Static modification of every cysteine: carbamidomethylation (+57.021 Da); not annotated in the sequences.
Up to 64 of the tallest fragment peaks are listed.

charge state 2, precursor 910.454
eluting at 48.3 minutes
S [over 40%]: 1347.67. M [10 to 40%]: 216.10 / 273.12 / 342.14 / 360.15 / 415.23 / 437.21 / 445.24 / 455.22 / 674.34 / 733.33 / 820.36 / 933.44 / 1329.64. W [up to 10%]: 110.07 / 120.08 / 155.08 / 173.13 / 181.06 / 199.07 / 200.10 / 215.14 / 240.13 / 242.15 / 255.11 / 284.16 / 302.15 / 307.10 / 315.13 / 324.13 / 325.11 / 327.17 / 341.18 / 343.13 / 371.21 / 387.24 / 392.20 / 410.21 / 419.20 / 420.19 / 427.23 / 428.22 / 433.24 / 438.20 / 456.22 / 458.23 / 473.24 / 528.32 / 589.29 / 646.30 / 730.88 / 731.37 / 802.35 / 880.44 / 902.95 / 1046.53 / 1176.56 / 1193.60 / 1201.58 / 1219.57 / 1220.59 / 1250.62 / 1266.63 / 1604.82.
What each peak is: imm(H) 110.07, imm(F) 120.08, int(PG) 155.08, b2-NH3 199.07, b2 216.10, b3-H2O 255.11, b3 273.12, int(PGF) 302.15, b4-H2O 342.14, b4-NH3 343.13, b4 360.15, y3 371.21, int(IPGF) 415.23, a5 445.24, b5-H2O 455.22, y4 458.23, b5 473.24, int(PGFLI) 528.32, y5 589.29, y6 646.30, y13^2+ 674.34, y14^2+ 730.88, y14^2+ isotope 731.37, y7 733.33, y8-H2O 802.35, y8 820.36, y9 933.44, y10 1046.53, y11-NH3 1176.56, y11 1193.60, y12 1250.62, y13-H2O 1329.64, y13 1347.67, y16 1604.82
Leading candidate: SQGSIPGFLISSGMSSHK, almost certain
Theoretical neutral mass: 1818.8934 Da; Bonds covered: 14 of 17; Protein: Transcription initiation factor TFIID subunit 7-like (TAF7L, Q5H9L4); Protein's organism: Homo sapiens; Neutral mass: 1818.893 Da; Stretches of unproven order: S1-Q2, S16-K18

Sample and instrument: Taxon: Homo sapiens. The spectra were recorded with HCD fragmentation.